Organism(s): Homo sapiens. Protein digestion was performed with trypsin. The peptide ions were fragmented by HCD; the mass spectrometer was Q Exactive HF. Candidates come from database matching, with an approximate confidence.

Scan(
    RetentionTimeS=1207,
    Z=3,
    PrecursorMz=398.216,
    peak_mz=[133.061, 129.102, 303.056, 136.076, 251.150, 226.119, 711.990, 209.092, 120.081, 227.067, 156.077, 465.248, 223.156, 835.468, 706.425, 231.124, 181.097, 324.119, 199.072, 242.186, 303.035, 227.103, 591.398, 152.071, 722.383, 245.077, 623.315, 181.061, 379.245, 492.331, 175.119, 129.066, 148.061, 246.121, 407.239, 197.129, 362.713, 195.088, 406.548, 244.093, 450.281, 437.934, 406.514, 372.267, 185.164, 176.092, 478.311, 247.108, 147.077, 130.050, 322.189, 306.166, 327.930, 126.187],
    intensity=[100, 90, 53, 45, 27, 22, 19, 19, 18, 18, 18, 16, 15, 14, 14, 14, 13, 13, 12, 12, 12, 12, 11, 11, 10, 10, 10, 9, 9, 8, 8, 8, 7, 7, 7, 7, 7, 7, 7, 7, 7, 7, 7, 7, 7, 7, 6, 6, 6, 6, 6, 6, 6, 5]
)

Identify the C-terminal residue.
N, that is, asparagine.

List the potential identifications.
1) LKHLVDEPQN: 99%

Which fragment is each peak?
133.061 is y1, 465.248 is internal-HLVD, 835.468 is b7, 706.425 is b6, 242.186 is b2, 591.398 is b5, 379.245 is b3, 492.331 is b4, 244.093 is y2-NH3, 478.311 is internal-KHLV

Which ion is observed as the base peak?
The peak at m/z 133.061 comes from y1, that is, the last residue (N), charge 1+.

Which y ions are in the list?
y1.